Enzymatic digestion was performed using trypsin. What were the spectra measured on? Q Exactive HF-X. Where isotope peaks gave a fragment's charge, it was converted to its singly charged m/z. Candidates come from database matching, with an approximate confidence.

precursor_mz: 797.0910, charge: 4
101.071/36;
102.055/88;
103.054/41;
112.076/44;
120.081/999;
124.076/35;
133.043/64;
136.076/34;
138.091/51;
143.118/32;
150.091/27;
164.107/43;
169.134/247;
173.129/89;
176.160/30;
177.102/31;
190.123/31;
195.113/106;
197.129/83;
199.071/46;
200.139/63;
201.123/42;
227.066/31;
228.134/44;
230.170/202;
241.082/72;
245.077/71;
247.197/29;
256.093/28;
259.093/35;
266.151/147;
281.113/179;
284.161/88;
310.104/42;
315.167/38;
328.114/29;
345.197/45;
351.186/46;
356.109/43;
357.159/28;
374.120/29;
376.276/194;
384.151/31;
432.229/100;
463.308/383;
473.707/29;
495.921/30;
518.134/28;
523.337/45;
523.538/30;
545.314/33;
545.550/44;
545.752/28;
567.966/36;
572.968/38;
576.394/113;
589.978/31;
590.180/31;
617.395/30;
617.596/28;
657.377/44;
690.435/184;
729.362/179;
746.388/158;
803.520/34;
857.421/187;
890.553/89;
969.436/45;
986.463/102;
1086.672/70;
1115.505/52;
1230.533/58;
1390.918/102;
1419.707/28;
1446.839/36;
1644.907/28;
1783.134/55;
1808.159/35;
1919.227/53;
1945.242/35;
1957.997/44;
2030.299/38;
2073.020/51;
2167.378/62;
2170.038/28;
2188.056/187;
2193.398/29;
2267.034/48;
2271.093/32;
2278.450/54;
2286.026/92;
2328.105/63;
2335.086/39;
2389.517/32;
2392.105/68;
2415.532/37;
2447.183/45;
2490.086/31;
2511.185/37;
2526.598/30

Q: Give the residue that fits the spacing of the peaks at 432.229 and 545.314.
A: Between the peaks lies a gap of 113.085, matching leucine or isoleucine (L/I), for which the residue mass is 113.084.

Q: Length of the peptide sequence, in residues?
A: Peptide length = 23 residues.

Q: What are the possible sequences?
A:
1. [TMT6plex]-SDIS[Phospho]DQEEDEES[Phospho]EGC[Carbamidomethyl]PVSINLSK[TMT6plex] (98%)

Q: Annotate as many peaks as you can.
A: imm(Q) (101.071), imm(E) (102.055), imm(C(cam)) (133.043), tag ion (230.170), int(PVS-H2O) (266.151), int(PVS) (284.161), int(SIN) (315.167), int(EED-H2O) (356.109), int(C[Carbamidomethyl]PV) (357.159), int(EED) (374.120), y1 (376.276), b2 (432.229), y2 (463.308), b3 (545.314), y3 (576.394), y4 (690.435), b5-H3PO4 (729.362), y5 (803.520), b6-H3PO4 (857.421), y6 (890.553), b7-H3PO4 (986.463), y8 (1086.672), b8-H3PO4 (1115.505), b9-H3PO4 (1230.533)

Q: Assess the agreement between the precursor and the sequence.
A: The theoretical value, m/z 797.0935, yields a relative error of -3.2 ppm.

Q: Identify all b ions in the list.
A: b2 and b3.

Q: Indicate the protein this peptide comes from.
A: Pericentriolar material 1 protein (PCM1, Q15154), residues 1765 to 1787.

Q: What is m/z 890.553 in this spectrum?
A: The ion at m/z 890.553 is y6, corresponding to the last 6 residues (SINLSK), charge 1+.